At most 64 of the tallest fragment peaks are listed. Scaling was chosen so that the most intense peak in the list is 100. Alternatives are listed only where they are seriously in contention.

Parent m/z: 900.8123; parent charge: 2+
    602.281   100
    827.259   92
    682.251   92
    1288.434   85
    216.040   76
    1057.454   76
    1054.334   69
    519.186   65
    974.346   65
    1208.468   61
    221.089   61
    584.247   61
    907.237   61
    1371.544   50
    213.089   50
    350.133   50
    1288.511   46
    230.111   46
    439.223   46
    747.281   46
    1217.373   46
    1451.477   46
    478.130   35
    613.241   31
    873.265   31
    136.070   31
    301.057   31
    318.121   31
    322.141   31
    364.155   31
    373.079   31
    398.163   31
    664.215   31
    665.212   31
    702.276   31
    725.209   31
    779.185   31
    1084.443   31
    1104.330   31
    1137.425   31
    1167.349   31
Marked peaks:
m/z 519.186: y3
m/z 682.251: y4
m/z 974.346: y6
m/z 1217.373: y7
m/z 1288.434: y8
m/z 1451.477: y9
m/z 221.089: b2
m/z 350.133: b3
m/z 584.247: b5
m/z 827.259: b6
m/z 665.212: y4-NH3
m/z 322.141: a3
m/z 216.040: imm(Y(ph))
Top hit: YGEYAY[Phospho]YEYEY[Phospho]K (confidence 0.80); or YGEYAY[Phospho]Y[Phospho]EYEYK (confidence 0.10); or YGEYAY[Phospho]YEY[Phospho]EYK (confidence 0.05)
Same sequence; the site is what is uncertain.

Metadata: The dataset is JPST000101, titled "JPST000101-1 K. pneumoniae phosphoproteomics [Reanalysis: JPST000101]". The sample is from Klebsiella pneumoniae. Conditions of this sample: extract: phosphopeptide enrichment. The proteins had been digested by trypsin. Source instrument: TripleTOF 5600.